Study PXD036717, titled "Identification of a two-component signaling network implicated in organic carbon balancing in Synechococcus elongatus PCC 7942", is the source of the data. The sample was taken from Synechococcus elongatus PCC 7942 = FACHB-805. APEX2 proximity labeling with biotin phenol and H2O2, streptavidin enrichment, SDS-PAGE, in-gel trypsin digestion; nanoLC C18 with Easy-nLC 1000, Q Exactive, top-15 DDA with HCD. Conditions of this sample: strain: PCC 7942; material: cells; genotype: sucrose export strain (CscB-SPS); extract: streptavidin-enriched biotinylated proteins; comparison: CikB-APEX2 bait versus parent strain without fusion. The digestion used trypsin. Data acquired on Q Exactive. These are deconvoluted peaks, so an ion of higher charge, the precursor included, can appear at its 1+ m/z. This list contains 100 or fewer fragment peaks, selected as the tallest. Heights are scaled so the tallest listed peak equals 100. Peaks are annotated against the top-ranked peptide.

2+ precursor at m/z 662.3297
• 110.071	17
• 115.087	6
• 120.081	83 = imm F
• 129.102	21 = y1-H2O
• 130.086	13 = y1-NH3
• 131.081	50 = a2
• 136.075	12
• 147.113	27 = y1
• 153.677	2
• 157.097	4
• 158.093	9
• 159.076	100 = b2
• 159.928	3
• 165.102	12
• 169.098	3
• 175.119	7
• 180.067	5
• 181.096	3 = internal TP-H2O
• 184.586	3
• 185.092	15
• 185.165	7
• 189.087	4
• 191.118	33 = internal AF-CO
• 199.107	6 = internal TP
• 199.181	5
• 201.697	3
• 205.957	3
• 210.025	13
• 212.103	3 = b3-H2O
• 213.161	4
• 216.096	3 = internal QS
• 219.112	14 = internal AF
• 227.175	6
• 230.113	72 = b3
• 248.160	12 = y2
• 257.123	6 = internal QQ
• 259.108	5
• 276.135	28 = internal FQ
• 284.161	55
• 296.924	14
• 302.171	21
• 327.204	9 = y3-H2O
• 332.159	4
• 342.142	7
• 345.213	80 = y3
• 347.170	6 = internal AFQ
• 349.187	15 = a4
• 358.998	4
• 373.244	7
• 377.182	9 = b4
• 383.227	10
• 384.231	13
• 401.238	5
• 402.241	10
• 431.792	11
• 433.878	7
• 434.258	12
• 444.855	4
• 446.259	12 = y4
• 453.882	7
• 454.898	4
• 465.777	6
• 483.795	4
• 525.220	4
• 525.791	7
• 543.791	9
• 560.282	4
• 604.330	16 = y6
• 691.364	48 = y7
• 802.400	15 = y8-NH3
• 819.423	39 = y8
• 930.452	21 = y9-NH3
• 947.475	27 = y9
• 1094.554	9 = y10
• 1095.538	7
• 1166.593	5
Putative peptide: SAAFQQSGTTPTK
Estimated confidence: near certain
Modified residues: none | Calculated monoisotopic mass: 1322.6466 Da | Matched intensity: 67% | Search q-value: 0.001 | Source protein: Phycobiliprotein ApcE (apcE, P28035) | Protein's organism: Synechococcus sp. | Observed mass: 1322.645 Da | Termini: one end was not made by the enzyme | Stretches of unproven order: S1-A2, G8-T9